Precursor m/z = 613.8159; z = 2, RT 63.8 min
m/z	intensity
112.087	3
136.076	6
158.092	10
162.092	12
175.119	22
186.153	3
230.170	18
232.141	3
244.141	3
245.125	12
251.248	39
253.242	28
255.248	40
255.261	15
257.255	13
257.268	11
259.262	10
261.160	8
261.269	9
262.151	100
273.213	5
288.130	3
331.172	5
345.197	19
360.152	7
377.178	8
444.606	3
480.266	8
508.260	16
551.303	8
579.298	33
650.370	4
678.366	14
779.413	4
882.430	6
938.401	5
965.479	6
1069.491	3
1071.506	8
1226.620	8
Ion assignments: 175.119 y1, 262.151 y2, 377.178 y3, 882.430 y8, 345.197 b1, 508.260 b2, 579.298 b3, 678.366 b4, 779.413 b5, 965.479 b7, 158.092 y1-NH3, 244.141 y2-H2O, 245.125 y2-NH3, 360.152 y3-NH3, 480.266 a2, 551.303 a3, 650.370 a4, 1226.620 precursor, 112.087 imm R-NH3, 136.076 imm Y, 230.170 whole tag
Proposed peptide: [TMT6plex]-DYAVTAN[Deamidated]SR
Probability correct: 99%
Mods: a TMT 6/10/11-plex tag on the N-terminus and deamidation on N7
Source protein: L-lactate dehydrogenase (A0A3Q2GQM8)
Residues: 83-91
Protein's organism: Cyprinodon variegatus
Neutral mass: 1225.617 Da
Order not fixed by the main ion series: none

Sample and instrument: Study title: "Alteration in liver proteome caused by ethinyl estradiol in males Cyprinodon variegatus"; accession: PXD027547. The sample was sourced from Cyprinodon variegatus. Experimental condition: run type: fraction series; material: liver; sex: male; TMT mix: 5 ethinyl estradiol 100 ng/L pools and 5 solvent control (DMSO) pools; time: 7 days exposure. Proteins were digested with trypsin. Instrument used: LTQ Orbitrap Elite.